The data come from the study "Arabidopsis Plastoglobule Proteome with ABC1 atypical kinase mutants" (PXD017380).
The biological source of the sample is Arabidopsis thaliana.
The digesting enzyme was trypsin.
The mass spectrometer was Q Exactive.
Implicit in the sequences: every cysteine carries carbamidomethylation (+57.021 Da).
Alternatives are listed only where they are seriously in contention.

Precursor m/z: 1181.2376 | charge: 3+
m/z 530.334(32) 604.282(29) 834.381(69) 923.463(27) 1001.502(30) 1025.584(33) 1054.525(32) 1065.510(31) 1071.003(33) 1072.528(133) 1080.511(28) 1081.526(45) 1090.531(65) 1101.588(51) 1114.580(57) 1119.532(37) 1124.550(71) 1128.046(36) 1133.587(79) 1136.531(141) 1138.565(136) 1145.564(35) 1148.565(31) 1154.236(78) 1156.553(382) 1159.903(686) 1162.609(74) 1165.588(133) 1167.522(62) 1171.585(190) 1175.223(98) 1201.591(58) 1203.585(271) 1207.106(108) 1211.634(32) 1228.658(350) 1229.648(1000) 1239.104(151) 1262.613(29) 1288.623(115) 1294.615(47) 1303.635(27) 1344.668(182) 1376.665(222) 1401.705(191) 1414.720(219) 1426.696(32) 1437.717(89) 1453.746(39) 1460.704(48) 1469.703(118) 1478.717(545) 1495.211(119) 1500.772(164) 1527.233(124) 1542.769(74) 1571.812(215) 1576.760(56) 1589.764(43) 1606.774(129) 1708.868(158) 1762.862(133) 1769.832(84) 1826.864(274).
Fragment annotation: 1201.591 -> y10, 1288.623 -> y11, 1401.705 -> y12, 1500.772 -> y13, 1571.812 -> y14, 1708.868 -> y15, 923.463 -> y16^2, 1081.526 -> y20^2, 1203.585 -> y22^2, 1239.104 -> y23^2, 1376.665 -> y25^2, 1469.703 -> y27^2, 1527.233 -> y28^2, 1576.760 -> y29^2, 604.282 -> b6, 1065.510 -> b10, 1136.531 -> b11, 1071.003 -> b21^2, 1072.528 -> y20-18^2, 1171.585 -> y22-64^2, 1207.106 -> y23-64^2, 1294.615 -> y24-17^2, 1344.668 -> y25-64^2, 1437.717 -> y27-64^2, 1460.704 -> y27-18^2, 1001.502 -> b10-64, 1119.532 -> b11-17, 1769.832 -> b18-64, 1159.903 -> parent-64^3, 1175.223 -> parent-18^3
Assignment: GKGM[+15.9949]VDSVFQAPM[+15.9949]GTGTHHAVLSSYEYVSQGLR (0.90)
Error: +4.1 ppm
Intensity explained: 46%
Cleavages seen: 14 of 32
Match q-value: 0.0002
Measured neutral mass: 3540.691 Da
Order not fixed by the main ion series: G1-M4, S7-V8, F9-Q10, P12-M13, G14-T17, S24-R33